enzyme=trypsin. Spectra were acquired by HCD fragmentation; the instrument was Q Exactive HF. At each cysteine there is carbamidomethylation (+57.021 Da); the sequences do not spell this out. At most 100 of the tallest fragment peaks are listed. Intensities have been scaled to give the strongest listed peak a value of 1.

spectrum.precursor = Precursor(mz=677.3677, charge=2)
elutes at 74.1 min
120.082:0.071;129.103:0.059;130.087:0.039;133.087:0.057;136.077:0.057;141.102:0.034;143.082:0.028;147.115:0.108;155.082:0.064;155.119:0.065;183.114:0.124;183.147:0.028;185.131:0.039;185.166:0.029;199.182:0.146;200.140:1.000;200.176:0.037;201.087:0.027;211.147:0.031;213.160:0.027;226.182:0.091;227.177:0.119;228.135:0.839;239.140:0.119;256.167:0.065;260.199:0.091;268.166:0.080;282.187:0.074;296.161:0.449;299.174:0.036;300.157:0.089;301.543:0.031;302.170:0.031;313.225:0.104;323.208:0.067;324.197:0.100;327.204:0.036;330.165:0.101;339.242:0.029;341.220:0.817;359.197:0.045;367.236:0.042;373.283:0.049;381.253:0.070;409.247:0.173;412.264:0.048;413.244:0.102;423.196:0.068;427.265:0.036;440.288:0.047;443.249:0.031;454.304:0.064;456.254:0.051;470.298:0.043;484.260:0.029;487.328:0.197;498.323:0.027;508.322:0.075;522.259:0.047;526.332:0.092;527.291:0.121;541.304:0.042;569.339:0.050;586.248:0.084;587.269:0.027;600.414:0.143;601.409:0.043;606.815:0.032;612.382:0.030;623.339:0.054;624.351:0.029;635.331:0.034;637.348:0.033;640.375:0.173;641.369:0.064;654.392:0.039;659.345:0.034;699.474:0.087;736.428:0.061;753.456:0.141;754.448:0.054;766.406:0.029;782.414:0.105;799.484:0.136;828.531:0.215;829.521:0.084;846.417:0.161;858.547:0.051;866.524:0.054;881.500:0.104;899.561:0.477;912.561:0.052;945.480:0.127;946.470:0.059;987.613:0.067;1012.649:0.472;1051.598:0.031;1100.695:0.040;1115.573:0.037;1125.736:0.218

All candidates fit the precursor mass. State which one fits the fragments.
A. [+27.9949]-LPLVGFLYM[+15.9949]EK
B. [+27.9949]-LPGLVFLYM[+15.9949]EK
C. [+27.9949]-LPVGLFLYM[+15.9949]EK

Answer: B, [+27.9949]-LPGLVFLYM[+15.9949]EK. In terms of matched b and y ions, the counts are 8 for A, 11 for B and 8 for C.

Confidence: 0.90
Fragment ions: imm(F) at 120.08, y1-H2O at 129.10, y1-NH3 at 130.09, imm(Y) at 136.08, y1 at 147.12, a2 at 211.15, b2 at 239.14, a3 at 268.17, b3 at 296.16, y3-CH4SO at 359.20, a4 at 381.25, b4 at 409.25, y3 at 423.20, b5 at 508.32, y4-CH4SO at 522.26, y4 at 586.25, y10++ at 606.82, y6-CH4SO at 782.41, y6 at 846.42, y7 at 945.48, y9 at 1115.57